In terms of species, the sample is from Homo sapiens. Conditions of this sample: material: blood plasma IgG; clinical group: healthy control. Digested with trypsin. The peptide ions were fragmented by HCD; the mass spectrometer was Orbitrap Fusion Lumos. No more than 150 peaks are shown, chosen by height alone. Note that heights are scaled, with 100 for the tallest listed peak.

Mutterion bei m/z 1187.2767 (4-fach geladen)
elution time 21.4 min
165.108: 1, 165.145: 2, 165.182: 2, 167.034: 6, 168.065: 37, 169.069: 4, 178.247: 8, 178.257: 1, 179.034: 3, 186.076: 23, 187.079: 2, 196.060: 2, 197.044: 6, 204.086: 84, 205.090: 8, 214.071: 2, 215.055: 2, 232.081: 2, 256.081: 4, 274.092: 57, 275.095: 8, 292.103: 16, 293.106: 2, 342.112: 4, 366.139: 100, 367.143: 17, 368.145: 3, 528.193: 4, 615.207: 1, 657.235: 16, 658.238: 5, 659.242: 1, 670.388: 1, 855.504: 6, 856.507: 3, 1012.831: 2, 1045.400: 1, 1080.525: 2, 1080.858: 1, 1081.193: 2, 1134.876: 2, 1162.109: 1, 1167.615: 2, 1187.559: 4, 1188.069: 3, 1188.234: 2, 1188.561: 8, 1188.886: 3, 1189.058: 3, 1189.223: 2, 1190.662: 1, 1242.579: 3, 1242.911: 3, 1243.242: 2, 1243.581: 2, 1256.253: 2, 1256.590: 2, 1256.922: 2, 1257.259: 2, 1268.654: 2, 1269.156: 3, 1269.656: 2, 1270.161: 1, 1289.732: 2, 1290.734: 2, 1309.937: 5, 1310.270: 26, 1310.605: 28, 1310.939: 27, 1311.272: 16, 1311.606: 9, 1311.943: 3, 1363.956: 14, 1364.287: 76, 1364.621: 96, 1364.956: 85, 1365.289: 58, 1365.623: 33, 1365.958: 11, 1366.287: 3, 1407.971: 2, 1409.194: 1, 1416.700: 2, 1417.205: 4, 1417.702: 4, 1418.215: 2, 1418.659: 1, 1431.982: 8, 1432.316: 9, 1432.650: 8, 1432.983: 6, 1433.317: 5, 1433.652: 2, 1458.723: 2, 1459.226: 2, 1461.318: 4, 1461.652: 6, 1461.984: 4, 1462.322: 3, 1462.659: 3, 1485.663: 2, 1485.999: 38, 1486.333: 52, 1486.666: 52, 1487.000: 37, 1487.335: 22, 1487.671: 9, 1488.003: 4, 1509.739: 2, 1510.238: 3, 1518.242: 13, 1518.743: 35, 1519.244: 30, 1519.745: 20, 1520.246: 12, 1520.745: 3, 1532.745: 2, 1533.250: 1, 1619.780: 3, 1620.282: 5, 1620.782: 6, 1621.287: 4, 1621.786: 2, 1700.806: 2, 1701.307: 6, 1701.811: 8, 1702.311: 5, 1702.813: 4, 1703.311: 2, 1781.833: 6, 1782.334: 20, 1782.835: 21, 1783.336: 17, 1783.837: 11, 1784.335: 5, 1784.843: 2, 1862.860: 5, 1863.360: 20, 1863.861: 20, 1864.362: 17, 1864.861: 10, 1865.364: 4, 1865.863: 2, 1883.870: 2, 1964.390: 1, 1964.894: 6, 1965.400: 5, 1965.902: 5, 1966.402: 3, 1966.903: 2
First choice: TIDRLAGKPTHVN[Glycan:HexNAc4Hex5NeuAc1]VSVVMAEVDGTC[Carbamidomethyl]Y
Estimated probability: 0.90
Other contenders: nothing close
Mods: an N-glycan of composition HexNAc4Hex5NeuAc1 on N13 and carbamidomethylation on C25 | Molecular formula: C194H317N39O93S2 | Precursor mass error: +1.3 ppm | Matched intensity: 38% | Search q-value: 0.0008 | Neutral mass: 4745.078 Da
Fragment assignments: 366.14 oxonium HexHexNAc | 204.09 oxonium HexNAc | 274.09 oxonium NeuAc-H2O | 168.07 oxonium HexNAc-2H2O | 1518.74 Y1^2 iso1 | 1519.24 Y1^2 iso2 | 186.08 oxonium HexNAc-H2O | 1782.84 Y4^2 iso2 | 1519.75 Y1^2 iso3 | 1782.33 Y4^2 iso1 | 1783.34 Y4^2 iso3 | 367.14 oxonium HexHexNAc iso1 | 292.10 oxonium NeuAc | 657.24 oxonium HexHexNAcNeuAc | 1518.24 Y1^2 | 205.09 oxonium HexNAc iso1 | 1701.81 Y3^2 iso2 | 275.10 oxonium NeuAc-H2O iso1 | 1701.31 Y3^2 iso1 | 1781.83 Y4^2 | 855.50 b8 | 1620.78 Y2^2 iso2 | 1620.28 Y2^2 iso1 | 658.24 oxonium HexHexNAcNeuAc iso1 | 1702.31 Y3^2 iso3 | 1417.70 Y0^2 iso2 | 528.19 oxonium Hex2HexNAc | 342.11 y2 | 1417.21 Y0^2 iso1 | 169.07 oxonium HexNAc-2H2O iso1 | 1621.29 Y2^2 iso3 | 368.15 oxonium HexHexNAc iso2 | 856.51 b8 iso1 | 1619.78 Y2^2 | 1289.73 b12 | 1700.81 Y3^2 | 293.11 oxonium NeuAc iso1 | 1290.73 b12 iso1 | 1416.70 Y0^2 | 187.08 oxonium HexNAc-H2O iso1 | 1418.22 Y0^2 iso3 | 1190.66 b11 | 615.21 y5 | 670.39 b6 | 659.24 oxonium HexHexNAcNeuAc iso2 | 1045.40 y9